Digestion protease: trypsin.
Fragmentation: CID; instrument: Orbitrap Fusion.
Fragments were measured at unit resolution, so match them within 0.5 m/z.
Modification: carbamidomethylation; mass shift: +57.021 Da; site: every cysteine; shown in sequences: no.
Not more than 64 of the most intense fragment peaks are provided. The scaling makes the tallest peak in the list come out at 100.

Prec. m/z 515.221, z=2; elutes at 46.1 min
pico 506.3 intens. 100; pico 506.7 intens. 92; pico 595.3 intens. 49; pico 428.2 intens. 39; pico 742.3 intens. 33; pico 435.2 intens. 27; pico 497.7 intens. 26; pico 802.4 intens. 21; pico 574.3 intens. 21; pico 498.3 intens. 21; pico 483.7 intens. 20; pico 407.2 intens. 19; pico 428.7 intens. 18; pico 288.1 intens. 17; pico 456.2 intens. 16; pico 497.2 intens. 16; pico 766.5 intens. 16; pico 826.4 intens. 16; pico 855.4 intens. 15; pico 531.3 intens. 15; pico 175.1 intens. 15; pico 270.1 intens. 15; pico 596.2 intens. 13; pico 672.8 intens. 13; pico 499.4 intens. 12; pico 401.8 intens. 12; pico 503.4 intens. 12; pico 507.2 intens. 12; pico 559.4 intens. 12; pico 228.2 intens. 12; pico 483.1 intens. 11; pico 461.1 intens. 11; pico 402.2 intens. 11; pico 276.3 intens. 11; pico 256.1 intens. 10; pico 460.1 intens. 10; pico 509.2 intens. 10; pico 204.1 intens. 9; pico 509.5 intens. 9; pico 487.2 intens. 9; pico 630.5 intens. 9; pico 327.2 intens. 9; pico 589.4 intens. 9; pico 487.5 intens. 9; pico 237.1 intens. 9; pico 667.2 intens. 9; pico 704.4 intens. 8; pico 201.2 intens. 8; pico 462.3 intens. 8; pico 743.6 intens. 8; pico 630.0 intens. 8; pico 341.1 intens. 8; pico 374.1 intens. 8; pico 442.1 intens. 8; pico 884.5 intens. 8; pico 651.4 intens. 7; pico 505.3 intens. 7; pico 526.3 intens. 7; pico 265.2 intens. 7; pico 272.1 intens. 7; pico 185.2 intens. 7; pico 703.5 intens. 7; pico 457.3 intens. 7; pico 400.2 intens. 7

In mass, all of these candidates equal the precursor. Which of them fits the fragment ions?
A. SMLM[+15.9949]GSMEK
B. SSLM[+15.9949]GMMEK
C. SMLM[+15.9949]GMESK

The peptide is SSLM[+15.9949]GMMEK (B). Matched fragment ions of the b and y series: 2 for A, 10 for B and 2 for C.

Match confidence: probable
Other contenders: SSLMGM[+15.9949]MEK (outside chance)
Ions assigned (first sequence):
  276.3 y2
  407.2 y3
  595.3 y5
  742.3 y6
  855.4 y7
  428.2 y7++
  175.1 b2
  288.1 b3
  435.2 b4
  270.1 b3-H2O
  506.3 parent-H2O++
  596.2 y5 isotope